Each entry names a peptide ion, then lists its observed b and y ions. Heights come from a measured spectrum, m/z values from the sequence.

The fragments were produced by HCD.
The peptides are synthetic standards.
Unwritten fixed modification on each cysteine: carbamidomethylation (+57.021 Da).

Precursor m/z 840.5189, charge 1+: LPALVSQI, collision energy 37
  [132.1019, 1] <y1>
  [211.1441, 19] <b2>
  [260.1605, 1] <y2>
  [282.1812, 100] <b3>
  [347.1925, 2] <y3>
  [395.2653, 18] <b4>
  [446.2609, 1] <y4>
  [494.3337, 3] <b5>
  [581.3657, 1] <b6>
  [709.4243, 1] <b7>
  [727.4349, 1] <y7>

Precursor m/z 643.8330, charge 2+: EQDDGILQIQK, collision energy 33
  [147.1128, 29] <y1>
  [258.1085, 14] <b2>
  [275.1714, 36] <y2>
  [388.2554, 56] <y3>
  [516.3140, 50] <y4>
  [629.3981, 100] <y5>
  [658.2679, 3] <b6>
  [742.4822, 13] <y6>
  [799.5036, 43] <y7>
  [914.5306, 23] <y8>
  [1029.5575, 50] <y9>

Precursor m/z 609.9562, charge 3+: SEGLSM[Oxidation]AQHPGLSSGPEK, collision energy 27
  [147.1128, 2] <y1>
  [187.1077, 4] <y3²⁺>
  [217.0819, 33] <b2>
  [274.1034, 23] <b3>
  [359.1925, 9] <y7²⁺>
  [373.2082, 1] <y3>
  [387.1874, 4] <b4>
  [430.2296, 2] <y4>
  [436.2296, 7] <y9²⁺>
  [474.2195, 1] <b5>
  [504.7591, 5] <y10²⁺>
  [517.2617, 2] <y5>
  [568.7884, 2] <y11²⁺>
  [604.2937, 16] <y6>
  [604.3069, 16] <y12²⁺>
  [621.2549, 1] <b6>
  [677.8246, 13] <y13²⁺>
  [717.3777, 1] <y7>
  [721.3406, 73] <y14²⁺>
  [774.3992, 22] <y8>
  [777.8827, 11] <y15²⁺>
  [806.3934, 100] <y16²⁺>
  [820.3505, 1] <b8>
  [870.9147, 2] <y17²⁺>
  [871.4520, 18] <y9>
  [957.4095, 1] <b9>
  [1008.5109, 4] <y10>
  [1136.5695, 1] <y11>
  [1207.6066, 1] <y12>

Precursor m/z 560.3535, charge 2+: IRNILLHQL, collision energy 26
  [132.1019, 4] <y1>
  [260.1605, 21] <y2>
  [384.2354, 2] <b3>
  [397.2194, 20] <y3>
  [430.7769, 29] <b7²⁺>
  [494.8062, 100] <b8²⁺>
  [497.3195, 3] <b4>
  [503.8115, 26] <y8²⁺>
  [510.3035, 7] <y4>
  [610.4035, 10] <b5>
  [623.3875, 4] <y5>
  [723.4875, 44] <b6>
  [860.5465, 53] <b7>

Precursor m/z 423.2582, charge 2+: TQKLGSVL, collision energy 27
  [132.1019, 92] <y1>
  [230.1135, 39] <b2>
  [231.1703, 11] <y2>
  [308.1767, 4] <b6²⁺>
  [357.7109, 9] <b7²⁺>
  [358.2085, 7] <b3>
  [372.7343, 6] <y7²⁺>
  [375.2238, 1] <y4>
  [471.2926, 6] <b4>
  [488.3079, 5] <y5>
  [528.3140, 4] <b5>
  [615.3461, 30] <b6>
  [616.4028, 100] <y6>
  [714.4145, 40] <b7>
  [744.4614, 16] <y7>

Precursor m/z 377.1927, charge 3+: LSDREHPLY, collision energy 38
  [182.0812, 100] <y1>
  [201.1234, 7] <b2>
  [295.1652, 49] <y2>
  [301.1506, 2] <b5²⁺>
  [369.6801, 21] <b6²⁺>
  [392.2180, 23] <y3>
  [418.2065, 22] <b7²⁺>
  [472.2514, 24] <b4>
  [508.7434, 2] <y8²⁺>
  [601.2940, 38] <b5>
  [738.3529, 88] <b6>
  [835.4057, 4] <b7>